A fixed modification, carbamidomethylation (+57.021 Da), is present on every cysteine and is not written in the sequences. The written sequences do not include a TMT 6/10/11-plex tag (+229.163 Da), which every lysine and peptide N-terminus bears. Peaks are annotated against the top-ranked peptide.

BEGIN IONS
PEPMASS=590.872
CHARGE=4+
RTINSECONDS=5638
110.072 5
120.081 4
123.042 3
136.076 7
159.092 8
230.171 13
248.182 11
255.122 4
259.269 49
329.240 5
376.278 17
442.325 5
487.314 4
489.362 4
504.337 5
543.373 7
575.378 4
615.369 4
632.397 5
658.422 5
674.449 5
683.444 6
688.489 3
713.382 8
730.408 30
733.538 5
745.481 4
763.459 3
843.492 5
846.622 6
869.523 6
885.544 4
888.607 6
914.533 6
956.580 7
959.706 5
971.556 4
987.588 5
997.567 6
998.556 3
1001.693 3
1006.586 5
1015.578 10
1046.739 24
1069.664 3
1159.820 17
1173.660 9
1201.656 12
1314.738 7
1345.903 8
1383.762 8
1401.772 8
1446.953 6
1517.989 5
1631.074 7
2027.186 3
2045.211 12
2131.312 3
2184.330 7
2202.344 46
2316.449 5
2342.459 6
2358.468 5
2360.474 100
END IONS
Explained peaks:
* 159.092 = imm W
* 230.171 = whole tag
* 376.278 = y1
* 713.382 = b4-NH3
* 730.408 = b4
* 733.538 = y2
* 843.492 = b5
* 846.622 = y3
* 914.533 = b6
* 959.706 = y4
* 987.588 = a7
* 997.567 = b7-H2O
* 998.556 = b7-NH3
* 1015.578 = b7
* 1046.739 = y5
* 1159.820 = y6
* 1173.660 = a8
* 1201.656 = b8
* 1314.738 = b9
* 1345.903 = y7
* 1383.762 = b10-H2O
* 1401.772 = b10
* 1446.953 = y8
* 1517.989 = y9
* 1631.074 = y10
* 2360.474 = prec
Possible identities:
- TRQDLATWLSLLKK	99%
PTMs: only the fixed ones
Formula: C100[13C]12H189N24[15N]3O27
Share of listed intensity explained: 55%
Organism: Bacillus subtilis
Precursor neutral mass: 2359.459 Da
Residues whose order the peaks leave open: T1-D4

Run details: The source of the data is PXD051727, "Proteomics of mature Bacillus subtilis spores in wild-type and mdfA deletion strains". The biological source of the sample is Bacillus subtilis PY79. Digestion protease: trypsin. Data acquired on Orbitrap Fusion.